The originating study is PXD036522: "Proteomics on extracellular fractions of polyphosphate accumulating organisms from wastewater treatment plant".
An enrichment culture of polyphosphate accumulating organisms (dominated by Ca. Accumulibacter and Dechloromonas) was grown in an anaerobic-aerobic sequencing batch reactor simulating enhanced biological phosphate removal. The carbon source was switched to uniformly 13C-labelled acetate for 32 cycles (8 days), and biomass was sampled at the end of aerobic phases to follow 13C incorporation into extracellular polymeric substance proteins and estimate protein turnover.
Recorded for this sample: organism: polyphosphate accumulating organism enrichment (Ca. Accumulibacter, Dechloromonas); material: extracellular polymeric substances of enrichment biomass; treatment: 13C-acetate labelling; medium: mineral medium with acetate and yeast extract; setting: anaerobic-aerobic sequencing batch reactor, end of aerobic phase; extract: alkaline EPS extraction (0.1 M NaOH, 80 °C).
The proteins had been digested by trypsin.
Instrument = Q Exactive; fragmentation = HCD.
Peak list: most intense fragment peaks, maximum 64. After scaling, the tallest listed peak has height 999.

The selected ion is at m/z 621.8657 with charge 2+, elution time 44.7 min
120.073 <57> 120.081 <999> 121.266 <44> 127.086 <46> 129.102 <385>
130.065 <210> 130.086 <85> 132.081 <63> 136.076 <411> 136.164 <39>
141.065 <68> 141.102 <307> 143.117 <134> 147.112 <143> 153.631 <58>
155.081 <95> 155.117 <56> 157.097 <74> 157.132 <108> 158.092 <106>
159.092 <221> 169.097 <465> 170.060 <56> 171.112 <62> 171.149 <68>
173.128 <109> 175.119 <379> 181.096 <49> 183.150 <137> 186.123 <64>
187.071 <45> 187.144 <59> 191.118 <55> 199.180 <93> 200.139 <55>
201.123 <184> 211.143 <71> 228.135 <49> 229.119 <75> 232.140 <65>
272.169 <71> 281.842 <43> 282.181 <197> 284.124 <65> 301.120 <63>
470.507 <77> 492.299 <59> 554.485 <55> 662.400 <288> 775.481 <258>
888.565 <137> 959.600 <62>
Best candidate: ADPALLGLFLGR
Confidence in the match: firm
Alternatives: none close
Modifications: none
Theoretical neutral mass: 1241.7132 Da
Error: +2.9 ppm
Backbone bonds with an ion: 7 of 11
Observed mass: 1241.717 Da
Ion assignments:
120.073 <57>(unassigned) 120.081 <999>(immonium F) 121.266 <44>(unassigned) 127.086 <46>(unassigned) 129.102 <385>(unassigned)
130.065 <210>(unassigned) 130.086 <85>(unassigned) 132.081 <63>(unassigned) 136.076 <411>(unassigned) 136.164 <39>(unassigned)
141.065 <68>(unassigned) 141.102 <307>(unassigned) 143.117 <134>(unassigned) 147.112 <143>(unassigned) 153.631 <58>(unassigned)
155.081 <95>(unassigned) 155.117 <56>(unassigned) 157.097 <74>(unassigned) 157.132 <108>(unassigned) 158.092 <106>(y1-NH3)
159.092 <221>(unassigned) 169.097 <465>(unassigned) 170.060 <56>(unassigned) 171.112 <62>(unassigned) 171.149 <68>(unassigned)
173.128 <109>(unassigned) 175.119 <379>(y1) 181.096 <49>(unassigned) 183.150 <137>(unassigned) 186.123 <64>(unassigned)
187.071 <45>(b2) 187.144 <59>(unassigned) 191.118 <55>(unassigned) 199.180 <93>(unassigned) 200.139 <55>(unassigned)
201.123 <184>(unassigned) 211.143 <71>(unassigned) 228.135 <49>(unassigned) 229.119 <75>(unassigned) 232.140 <65>(y2)
272.169 <71>(unassigned) 281.842 <43>(unassigned) 282.181 <197>(internal-PAL) 284.124 <65>(b3) 301.120 <63>(unassigned)
470.507 <77>(unassigned) 492.299 <59>(unassigned) 554.485 <55>(unassigned) 662.400 <288>(y6) 775.481 <258>(y7)
888.565 <137>(y8) 959.600 <62>(y9)